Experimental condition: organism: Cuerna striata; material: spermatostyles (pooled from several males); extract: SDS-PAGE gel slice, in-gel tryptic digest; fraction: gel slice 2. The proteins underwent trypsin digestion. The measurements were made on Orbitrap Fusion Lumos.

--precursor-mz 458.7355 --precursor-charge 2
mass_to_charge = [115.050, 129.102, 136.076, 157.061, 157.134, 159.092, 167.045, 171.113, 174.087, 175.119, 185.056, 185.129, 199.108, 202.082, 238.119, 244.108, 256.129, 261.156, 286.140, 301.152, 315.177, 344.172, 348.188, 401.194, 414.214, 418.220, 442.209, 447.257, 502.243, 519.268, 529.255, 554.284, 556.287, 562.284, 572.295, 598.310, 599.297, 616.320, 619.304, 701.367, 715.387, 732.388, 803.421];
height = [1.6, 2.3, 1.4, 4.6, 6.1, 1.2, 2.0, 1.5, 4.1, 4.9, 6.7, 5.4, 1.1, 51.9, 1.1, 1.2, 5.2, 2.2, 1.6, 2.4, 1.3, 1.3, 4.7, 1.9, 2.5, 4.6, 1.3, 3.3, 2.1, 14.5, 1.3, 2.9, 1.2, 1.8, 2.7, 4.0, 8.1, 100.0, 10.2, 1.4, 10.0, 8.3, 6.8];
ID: SNVPTGWR - 99%
Modifications: none
Molecular formula: C40H61N13O12
Share of listed intensity explained: 75%
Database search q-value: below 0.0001
Precursor neutral mass: 915.456 Da
Stretches of unproven order: S1-N2, G6-W7
What each peak is: {"y5": 616.320, "b2": 202.082, "y4": 519.268, "y6": 715.387, "y5-NH3": 599.297, "b2-NH3": 185.056, "PTG internal": 256.129, "y1": 175.119, "y3": 418.220, "a2": 174.087, "y5-H2O": 598.310, "b3": 301.152, "y4-NH3": 502.243, "y3-NH3": 401.194, "PT-CO internal": 171.113, "y2-NH3": 344.172, "PTGW internal": 442.209, "GW internal": 244.108, "immonium W": 159.092, "PTG-H2O internal": 238.119, "PT internal": 199.108}
Probably mixed in: IAIGDVSNK/2 at m/z 458.76, with b2 185.129, y2 261.156, y3 348.188, y4 447.257, y5 562.284, y6 619.304, y7 732.388, y8 803.421